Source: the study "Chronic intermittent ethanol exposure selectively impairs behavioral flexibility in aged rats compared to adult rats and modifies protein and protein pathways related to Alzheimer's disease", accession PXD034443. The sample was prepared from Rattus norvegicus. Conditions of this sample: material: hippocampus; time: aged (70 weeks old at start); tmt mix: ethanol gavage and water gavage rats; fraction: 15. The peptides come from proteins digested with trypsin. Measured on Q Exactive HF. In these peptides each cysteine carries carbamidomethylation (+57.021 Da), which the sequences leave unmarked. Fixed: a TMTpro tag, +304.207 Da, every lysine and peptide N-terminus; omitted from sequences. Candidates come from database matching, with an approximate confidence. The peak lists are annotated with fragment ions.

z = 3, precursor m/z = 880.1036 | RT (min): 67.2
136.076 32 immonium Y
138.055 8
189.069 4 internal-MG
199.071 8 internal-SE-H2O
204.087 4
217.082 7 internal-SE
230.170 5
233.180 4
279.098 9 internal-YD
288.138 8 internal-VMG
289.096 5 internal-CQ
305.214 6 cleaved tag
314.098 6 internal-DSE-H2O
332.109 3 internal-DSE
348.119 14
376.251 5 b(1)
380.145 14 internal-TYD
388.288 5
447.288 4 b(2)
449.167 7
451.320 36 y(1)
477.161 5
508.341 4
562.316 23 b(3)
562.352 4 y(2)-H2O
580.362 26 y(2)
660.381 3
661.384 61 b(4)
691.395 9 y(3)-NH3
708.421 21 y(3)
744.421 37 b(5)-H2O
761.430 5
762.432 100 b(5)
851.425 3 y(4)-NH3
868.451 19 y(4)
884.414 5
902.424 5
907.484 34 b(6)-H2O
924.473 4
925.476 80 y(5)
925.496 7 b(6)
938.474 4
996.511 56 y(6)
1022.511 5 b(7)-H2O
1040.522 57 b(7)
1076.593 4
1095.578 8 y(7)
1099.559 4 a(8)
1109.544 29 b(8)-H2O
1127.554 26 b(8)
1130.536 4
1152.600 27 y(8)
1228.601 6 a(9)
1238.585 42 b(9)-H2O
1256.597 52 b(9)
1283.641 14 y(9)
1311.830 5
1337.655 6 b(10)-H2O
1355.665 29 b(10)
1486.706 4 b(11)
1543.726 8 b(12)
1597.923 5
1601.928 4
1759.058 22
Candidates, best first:
1. AADVTYDSEVMGVAGCQEK, probability 99%
Mods: only the fixed ones
Theoretical neutral mass: 2637.2911 Da
Error: -0.8 ppm
Share of listed intensity explained: 88%
Backbone bonds with an ion: 18 of 18
Protein: A-kinase anchor protein 12 (Akap12, Q5QD51)
Organism: Rattus norvegicus
Residues whose order the peaks leave open: none